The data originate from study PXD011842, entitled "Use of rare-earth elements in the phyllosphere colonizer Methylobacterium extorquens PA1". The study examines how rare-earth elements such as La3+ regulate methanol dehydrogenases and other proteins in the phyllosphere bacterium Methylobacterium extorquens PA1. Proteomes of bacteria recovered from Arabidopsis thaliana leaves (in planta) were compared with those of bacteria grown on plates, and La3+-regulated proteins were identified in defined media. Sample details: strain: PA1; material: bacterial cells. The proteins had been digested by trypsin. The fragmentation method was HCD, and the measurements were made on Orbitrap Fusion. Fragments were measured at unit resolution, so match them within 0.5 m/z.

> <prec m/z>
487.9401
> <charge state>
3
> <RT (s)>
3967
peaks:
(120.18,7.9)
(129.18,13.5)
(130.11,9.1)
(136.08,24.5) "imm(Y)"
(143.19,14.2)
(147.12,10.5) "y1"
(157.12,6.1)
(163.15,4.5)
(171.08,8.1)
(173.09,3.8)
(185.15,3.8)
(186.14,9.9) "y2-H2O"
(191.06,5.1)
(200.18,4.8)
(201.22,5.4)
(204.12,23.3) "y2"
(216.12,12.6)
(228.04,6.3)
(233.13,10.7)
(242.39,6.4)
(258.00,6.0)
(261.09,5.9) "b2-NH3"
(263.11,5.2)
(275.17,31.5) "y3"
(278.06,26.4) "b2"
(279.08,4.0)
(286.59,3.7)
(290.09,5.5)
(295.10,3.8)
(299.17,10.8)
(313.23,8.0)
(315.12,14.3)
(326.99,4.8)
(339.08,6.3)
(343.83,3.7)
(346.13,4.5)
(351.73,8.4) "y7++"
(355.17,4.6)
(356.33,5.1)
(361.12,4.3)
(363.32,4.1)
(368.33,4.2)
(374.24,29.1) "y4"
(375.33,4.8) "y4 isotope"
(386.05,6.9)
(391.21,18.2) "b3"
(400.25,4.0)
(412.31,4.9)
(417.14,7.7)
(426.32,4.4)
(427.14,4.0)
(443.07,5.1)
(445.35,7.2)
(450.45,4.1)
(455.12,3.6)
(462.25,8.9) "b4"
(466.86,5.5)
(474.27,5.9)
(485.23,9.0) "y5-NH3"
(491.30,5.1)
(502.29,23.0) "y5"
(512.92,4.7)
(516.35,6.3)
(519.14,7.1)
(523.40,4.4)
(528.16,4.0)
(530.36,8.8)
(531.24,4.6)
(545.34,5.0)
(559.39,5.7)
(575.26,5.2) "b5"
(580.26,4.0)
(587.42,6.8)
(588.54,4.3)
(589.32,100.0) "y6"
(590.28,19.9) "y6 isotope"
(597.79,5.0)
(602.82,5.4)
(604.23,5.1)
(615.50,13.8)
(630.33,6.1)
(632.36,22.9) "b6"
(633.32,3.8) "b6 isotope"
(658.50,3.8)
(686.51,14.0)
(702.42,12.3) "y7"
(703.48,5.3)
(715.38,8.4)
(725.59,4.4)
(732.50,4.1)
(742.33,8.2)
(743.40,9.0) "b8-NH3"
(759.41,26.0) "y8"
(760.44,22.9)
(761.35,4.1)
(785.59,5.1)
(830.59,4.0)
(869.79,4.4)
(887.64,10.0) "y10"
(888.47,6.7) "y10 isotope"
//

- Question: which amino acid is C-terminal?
  K, lysine.

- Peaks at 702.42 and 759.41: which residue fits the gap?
  The interval measures 56.99 and matches glycine (G), residue mass 57.02.

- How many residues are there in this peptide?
  The peptide has 15 residues.

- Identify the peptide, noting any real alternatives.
  * YNLALGAGLSQVAGK [0.99]

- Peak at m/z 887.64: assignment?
  Assignment for m/z 887.64: y10, i.e. the last 10 residues (GAGLSQVAGK), charge 1+.

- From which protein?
  Serine--glyoxylate aminotransferase (KEC54_10185, A0AAX3WMZ9), residues 334 to 348; the same sequence is also encoded elsewhere (other genes: 1).

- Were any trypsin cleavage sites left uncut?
  The peptide contains none.